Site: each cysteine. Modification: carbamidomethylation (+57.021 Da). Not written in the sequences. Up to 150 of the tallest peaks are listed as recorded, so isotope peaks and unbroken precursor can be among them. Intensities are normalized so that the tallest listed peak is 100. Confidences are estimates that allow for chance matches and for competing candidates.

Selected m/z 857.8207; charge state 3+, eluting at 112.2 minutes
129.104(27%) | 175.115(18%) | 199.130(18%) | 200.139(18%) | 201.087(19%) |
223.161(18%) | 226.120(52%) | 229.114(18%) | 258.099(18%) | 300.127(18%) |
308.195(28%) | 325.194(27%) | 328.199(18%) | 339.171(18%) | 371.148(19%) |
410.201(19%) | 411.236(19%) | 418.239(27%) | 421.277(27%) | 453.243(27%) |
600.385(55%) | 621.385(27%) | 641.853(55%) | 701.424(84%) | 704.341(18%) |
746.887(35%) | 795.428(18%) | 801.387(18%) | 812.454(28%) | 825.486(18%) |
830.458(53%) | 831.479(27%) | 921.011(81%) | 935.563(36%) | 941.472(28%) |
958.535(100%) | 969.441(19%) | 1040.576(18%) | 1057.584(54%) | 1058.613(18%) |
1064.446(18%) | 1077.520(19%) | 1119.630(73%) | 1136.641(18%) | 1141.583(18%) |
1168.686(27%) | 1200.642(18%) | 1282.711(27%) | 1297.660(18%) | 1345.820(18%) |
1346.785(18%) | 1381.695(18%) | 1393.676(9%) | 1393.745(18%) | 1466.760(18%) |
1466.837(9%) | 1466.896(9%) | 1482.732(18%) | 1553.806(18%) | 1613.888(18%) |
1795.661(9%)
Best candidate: GIPPLISLLNSPSPQVQETVAAALR (prob. 90%)
Mods: none
Monoisotopic mass: 2570.4432 Da
Error: -1.1 ppm
Share of listed intensity explained: 39%
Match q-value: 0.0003
Precursor neutral mass: 2570.440 Da
Order taken from the database: G1-N10, P12-S13, P14-Q15, V20-L24
Annotation: 958.535 is y9, 701.424 is y7, 600.385 is y6, 641.853 is y12 2+, 1057.584 is y10, 830.458 is y8, 308.195 is internal IPP, 812.454 is y8-H2O, 421.277 is internal IPPL, 453.243 is internal PQVQ, 1282.711 is y12, 410.201 is internal PSPQ, 175.115 is y1, 1040.576 is y10-NH3, 1466.760 is y14, 1553.806 is y15, 1613.888 is b16

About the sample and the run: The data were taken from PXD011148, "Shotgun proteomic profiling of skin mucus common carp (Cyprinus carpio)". The sample derives from Cyprinus carpio. Sample details: material: skin mucus; treatment: Ichthyophthirius multifiliis exposure by cohabitation; time: 9 days post-exposure; group: exposed 9 days. Enzymatic digestion was performed using trypsin. MS/MS acquired on TripleTOF 5600.